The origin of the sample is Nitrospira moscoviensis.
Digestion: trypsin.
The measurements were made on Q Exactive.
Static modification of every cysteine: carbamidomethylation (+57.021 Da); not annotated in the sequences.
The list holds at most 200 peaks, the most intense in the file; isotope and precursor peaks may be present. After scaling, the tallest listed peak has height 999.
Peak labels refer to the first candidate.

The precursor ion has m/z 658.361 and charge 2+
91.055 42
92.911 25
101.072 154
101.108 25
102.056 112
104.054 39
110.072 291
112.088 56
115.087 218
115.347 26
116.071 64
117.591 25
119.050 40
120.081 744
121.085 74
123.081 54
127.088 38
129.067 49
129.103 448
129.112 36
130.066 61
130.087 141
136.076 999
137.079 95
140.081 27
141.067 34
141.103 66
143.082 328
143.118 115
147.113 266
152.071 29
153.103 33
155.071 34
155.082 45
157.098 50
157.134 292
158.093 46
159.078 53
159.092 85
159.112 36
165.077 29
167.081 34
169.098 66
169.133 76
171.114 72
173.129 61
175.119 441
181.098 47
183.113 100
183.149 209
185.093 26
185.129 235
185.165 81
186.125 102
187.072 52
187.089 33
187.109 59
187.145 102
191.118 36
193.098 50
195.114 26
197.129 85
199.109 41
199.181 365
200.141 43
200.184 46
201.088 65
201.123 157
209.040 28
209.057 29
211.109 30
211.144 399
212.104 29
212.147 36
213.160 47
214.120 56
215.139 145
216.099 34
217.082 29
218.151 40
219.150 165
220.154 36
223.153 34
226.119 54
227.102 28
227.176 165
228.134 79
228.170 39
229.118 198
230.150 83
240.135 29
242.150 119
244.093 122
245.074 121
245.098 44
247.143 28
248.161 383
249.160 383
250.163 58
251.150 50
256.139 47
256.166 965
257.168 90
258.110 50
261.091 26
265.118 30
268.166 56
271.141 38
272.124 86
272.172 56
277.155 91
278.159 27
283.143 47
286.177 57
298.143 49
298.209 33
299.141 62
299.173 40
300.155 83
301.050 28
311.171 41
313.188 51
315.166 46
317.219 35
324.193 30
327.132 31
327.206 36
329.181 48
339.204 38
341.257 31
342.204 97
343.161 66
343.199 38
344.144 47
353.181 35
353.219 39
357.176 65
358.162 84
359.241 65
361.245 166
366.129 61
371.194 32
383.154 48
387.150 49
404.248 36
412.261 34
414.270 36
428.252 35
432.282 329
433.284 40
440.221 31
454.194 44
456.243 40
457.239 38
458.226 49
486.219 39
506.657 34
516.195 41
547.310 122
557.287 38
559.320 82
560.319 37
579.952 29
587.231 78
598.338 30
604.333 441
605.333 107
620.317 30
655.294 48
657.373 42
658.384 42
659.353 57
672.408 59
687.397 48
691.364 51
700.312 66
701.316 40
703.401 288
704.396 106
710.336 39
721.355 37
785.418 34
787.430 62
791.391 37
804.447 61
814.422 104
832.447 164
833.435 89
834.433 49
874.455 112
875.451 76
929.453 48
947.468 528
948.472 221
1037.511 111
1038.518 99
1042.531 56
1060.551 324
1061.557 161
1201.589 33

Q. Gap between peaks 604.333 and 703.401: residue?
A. Difference 99.068, in line with valine (V) (residue mass 99.068).

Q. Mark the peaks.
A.
mz,ion
147.11,y1
248.16,y2
361.25,y3
432.28,y4
547.31,y5
604.33,y6
703.40,y7
832.45,y8
947.47,y9
1060.55,y10
143.08,b2
256.17,b3
129.10,y1-H2O
130.09,y1-NH3
230.15,y2-H2O
414.27,y4-H2O
343.20,y7-H2O++
929.45,y9-H2O
115.09,a2
228.17,a3
244.09,int. GDA
268.17,int. ALT-H2O
272.12,int. VGD
286.18,int. ALT
300.16,int. DAL
342.20,int. ILD
343.16,int. VGDA
344.14,int. DEV
357.18,int. GDAL
358.16,int. LDE
101.11,immonium K
102.06,immonium E
245.10,int. GDA isotope
257.17,b3 isotope
433.28,y4 isotope
605.33,y6 isotope
948.47,y9 isotope
1061.56,y10 isotope

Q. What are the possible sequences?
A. AAILDEVGDALTK, very strong

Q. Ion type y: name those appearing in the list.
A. y1, y2, y3, y4, y5, y6, y7, y8, y9 and y10.

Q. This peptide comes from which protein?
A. Putative RNA polymerase-binding protein DksA (NITMOv2_0208, A0A0K2G7Q6), residues 50 to 62.

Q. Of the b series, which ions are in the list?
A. b2 and b3.